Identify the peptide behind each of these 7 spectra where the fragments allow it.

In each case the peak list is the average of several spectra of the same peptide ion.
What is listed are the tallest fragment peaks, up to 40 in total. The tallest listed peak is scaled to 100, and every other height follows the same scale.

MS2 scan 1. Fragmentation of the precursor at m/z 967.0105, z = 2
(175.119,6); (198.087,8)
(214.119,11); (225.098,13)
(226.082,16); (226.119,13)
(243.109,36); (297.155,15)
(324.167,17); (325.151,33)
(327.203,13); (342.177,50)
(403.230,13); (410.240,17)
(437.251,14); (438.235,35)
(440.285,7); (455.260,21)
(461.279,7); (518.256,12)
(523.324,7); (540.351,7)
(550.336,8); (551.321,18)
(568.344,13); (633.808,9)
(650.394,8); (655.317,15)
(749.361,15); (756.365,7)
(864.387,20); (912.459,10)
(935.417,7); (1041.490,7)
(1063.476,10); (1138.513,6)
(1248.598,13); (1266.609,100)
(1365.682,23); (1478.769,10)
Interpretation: QNVLLVPQEGVTHN(deam)AQGK
Confidence in the match: firm, 99%
Molecular formula: C83H137N25O28; Calculated monoisotopic mass: 1932.0065 Da; Share of listed intensity explained: 82%; Bond coverage: 11 of 17
Fragment matches: 403.23: y4, 518.26: y5, 655.32: y6, 756.37: y7, 912.46: y9, 1041.49: y10, 1266.61: y12, 633.81: y12++, 1365.68: y13, 1478.77: y14, 243.11: b2, 342.18: b3, 455.26: b4, 568.34: b5, 1248.60: y12-H2O, 225.10: b2-H2O, 226.08: b2-NH3, 324.17: b3-H2O, 325.15: b3-NH3, 437.25: b4-H2O, 438.24: b4-NH3, 550.34: b5-H2O, 551.32: b5-NH3, 650.39: b6-NH3, 540.35: a5, 214.12: NV internal, 226.12: PQ internal, 327.20: NVL internal, 440.29: NVLL internal

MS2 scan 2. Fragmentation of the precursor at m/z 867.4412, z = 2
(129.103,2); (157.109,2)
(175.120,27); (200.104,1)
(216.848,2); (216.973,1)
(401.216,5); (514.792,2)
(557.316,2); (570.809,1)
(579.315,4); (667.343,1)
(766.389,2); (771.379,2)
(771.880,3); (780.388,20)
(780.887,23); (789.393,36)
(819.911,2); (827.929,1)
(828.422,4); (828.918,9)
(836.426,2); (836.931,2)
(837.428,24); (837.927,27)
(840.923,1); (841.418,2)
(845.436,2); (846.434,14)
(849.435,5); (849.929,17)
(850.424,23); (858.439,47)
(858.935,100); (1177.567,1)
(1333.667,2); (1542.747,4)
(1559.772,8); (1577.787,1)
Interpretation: QATFEEMIARRPER
Confidence in the match: good, 90%
Molecular formula: C73H120N24O23S; Calculated monoisotopic mass: 1732.8679 Da; Share of listed intensity explained: 59%; Bond coverage: 6 of 13
Fragment matches: 175.12: y1, 401.22: y3, 557.32: y4, 514.79: y8++, 579.32: y9++, 200.10: b2, 1177.57: b10, 1333.67: b11, 667.34: b11++, 1559.77: b13, 780.39: b13++, 157.11: y1-H2O, 570.81: y9-NH3++, 1542.75: b13-NH3, 771.38: b13-H2O++, 771.88: b13-NH3++, 858.44: p-H2O++, 858.94: p-NH3++, 780.89: b13++ M+1

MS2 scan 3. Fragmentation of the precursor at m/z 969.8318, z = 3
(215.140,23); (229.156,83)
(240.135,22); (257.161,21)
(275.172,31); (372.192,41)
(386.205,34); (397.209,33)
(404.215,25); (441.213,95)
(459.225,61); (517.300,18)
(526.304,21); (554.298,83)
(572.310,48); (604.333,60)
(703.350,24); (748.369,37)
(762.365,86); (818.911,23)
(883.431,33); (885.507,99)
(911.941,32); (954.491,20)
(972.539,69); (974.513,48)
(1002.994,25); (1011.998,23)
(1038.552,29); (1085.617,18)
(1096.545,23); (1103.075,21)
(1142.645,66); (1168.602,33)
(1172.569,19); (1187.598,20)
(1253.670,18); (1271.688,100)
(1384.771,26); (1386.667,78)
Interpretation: Q(pyro)FLSLMEKPDVDHIEGLSPAISIEQK
Confidence in the match: firm, 99%
Molecular formula: C130H207N31O42S; Calculated monoisotopic mass: 2906.4736 Da; Share of listed intensity explained: 83%; Bond coverage: 18 of 25
Fragment matches: 275.17: y2, 404.22: y3, 517.30: y4, 604.33: y5, 885.51: y8, 972.54: y9, 1085.62: y10, 1142.65: y11, 1271.69: y12, 1384.77: y13, 974.51: y18++, 1038.55: y19++, 1103.08: y20++, 1168.60: y21++, 372.19: b3, 459.23: b4, 572.31: b5, 703.35: b6, 1172.57: b10, 1386.67: b12, 762.37: b13++, 818.91: b14++, 883.43: b15++, 911.94: b16++, 1012.00: b18++, 257.16: y2-H2O, 386.21: y3-H2O, 441.21: b4-H2O, 554.30: b5-H2O, 1002.99: b18-H2O++, 1187.60: b22-NH3++

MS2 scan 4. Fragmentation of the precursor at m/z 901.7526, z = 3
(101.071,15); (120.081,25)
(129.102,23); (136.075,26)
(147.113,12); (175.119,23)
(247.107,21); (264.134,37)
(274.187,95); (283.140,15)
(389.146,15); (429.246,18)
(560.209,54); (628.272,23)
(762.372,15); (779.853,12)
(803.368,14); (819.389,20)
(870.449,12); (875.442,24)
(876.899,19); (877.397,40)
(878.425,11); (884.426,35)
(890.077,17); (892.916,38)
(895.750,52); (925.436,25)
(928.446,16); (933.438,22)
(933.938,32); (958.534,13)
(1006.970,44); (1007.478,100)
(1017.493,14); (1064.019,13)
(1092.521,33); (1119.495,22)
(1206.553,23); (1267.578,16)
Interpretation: QYNN(deam)GIFIDTAAQFGHYSNTADVR
Confidence in the match: fair, 80%
Competing matches: QYN(deam)NGIFIDTAAQFGHYSNTADVR [speculative, 10%]
Same sequence; the site is what is uncertain.
Fragment matches (best match): 175.12: y1, 274.19: y2, 762.37: y7, 925.44: y8, 1119.50: y10, 819.39: y15++, 876.90: y16++, 933.44: y17++, 1006.97: y18++, 1206.55: y22++, 389.15: b3-NH3, 560.21: b5-H2O, 101.07: a1, 264.13: a2, 895.75: p-H2O+++, 120.08: F immonium, 136.08: Y immonium, 933.94: y17++ M+1, 1007.48: y18++ M+1

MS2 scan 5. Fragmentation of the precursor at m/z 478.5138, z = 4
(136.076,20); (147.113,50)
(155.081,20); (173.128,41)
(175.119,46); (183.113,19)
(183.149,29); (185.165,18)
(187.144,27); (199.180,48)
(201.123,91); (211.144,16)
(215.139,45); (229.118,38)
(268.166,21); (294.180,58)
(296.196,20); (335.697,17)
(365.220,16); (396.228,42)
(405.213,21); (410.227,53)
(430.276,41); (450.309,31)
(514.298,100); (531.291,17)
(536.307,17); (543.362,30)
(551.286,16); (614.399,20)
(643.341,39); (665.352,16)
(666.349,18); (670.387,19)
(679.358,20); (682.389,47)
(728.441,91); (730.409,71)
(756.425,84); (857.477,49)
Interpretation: PVRDTLHLEGKELEFK
Confidence in the match: good, 90%
Molecular formula: C86H139N23O26; Calculated monoisotopic mass: 1910.0262 Da; Share of listed intensity explained: 20%; Bond coverage: 7 of 15
Fragment matches: 147.11: y1, 294.18: y2, 536.31: y4, 665.35: y5, 682.39: b6, 410.23: b7++, 531.29: b9++, 405.21: y3-H2O, 679.36: b12-H2O++

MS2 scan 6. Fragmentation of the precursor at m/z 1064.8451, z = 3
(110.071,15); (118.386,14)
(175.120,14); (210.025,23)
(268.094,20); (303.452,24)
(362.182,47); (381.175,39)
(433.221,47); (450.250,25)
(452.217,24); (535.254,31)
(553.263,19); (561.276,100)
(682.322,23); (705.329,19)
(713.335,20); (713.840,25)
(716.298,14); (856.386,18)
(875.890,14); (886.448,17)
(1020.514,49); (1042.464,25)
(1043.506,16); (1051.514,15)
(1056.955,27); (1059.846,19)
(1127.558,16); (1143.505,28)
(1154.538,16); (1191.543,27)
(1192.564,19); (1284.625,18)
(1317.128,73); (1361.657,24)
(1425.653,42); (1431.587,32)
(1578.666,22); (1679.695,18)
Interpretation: Q(pyro)IHAQPEVYYNTLQVPHPSEQM(ox)WLER
Confidence in the match: good, 90%
Molecular formula: C144H210N38O43S; Calculated monoisotopic mass: 3191.5135 Da; Share of listed intensity explained: 44%; Bond coverage: 7 of 25
Fragment matches: 175.12: y1, 1191.54: y9, 1425.65: y11, 713.34: y11++, 362.18: b3, 433.22: b4, 561.28: b5, 886.45: b8, 1127.56: y9-CH4SO, 1361.66: y11-CH4SO, 705.33: b12-H2O++, 1043.51: p-CH4SO+++, 450.25: IHAQ internal, 110.07: H immonium, 713.84: y11++ M+1, 1192.56: y9 M+1

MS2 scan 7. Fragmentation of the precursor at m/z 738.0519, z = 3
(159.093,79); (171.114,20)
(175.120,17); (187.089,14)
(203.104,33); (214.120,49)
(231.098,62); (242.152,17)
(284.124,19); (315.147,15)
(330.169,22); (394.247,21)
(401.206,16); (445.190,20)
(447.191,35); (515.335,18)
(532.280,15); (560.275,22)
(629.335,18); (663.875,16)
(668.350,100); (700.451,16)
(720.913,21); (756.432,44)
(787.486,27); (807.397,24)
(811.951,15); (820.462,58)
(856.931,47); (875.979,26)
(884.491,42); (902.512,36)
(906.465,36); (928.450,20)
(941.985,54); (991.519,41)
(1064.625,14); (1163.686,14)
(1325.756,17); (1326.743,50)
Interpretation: Q(pyro)FWQQARPWVDSGKVQLR
Confidence in the match: firm, 99%
Molecular formula: C102H150N30O26; Calculated monoisotopic mass: 2211.1338 Da; Share of listed intensity explained: 37%; Bond coverage: 10 of 17
Fragment matches: 175.12: y1, 515.34: y4, 700.45: y6, 787.49: y7, 394.25: y7++, 902.51: y8, 720.91: y12++, 756.43: y13++, 820.46: y14++, 884.49: y15++, 445.19: b3, 928.45: b7, 811.95: y14-NH3++, 875.98: y15-NH3++, 159.09: W immonium

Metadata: organism=Escherichia coli. Ions fragmented via HCD.